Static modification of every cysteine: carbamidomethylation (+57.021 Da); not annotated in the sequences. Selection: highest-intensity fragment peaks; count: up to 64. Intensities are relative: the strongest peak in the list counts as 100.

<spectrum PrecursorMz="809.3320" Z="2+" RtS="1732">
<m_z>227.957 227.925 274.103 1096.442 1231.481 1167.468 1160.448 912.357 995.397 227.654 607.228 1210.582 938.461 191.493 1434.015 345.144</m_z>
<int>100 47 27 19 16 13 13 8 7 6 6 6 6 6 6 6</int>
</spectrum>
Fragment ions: [(912.357, "y7"), (1160.448, "y9 +TM[+15.9949]"), (1231.481, "y10 +A"), (274.103, "b3 +TGD"), (1096.442, "y9-CH4SO"), (1167.468, "y10-CH4SO"), (607.228, "y10-H2O(2+)")]
Hits:
1) TGDIATM[+15.9949]DEEGFCR | 90%
Modified residues: oxidation on M7; Monoisotopic mass: 1616.6447 Da; Intensity explained: 35%; Bonds covered: 4 of 13; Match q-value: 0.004; Precursor neutral mass: 1616.649 Da

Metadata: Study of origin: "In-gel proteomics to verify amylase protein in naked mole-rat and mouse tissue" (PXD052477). The study covers Mus musculus and Heterocephalus glaber. Recorded for this sample: extract: in-gel tryptic digest. The proteins underwent trypsin digestion. Mass spectrometer Orbitrap Exploris 480, fragmentation HCD.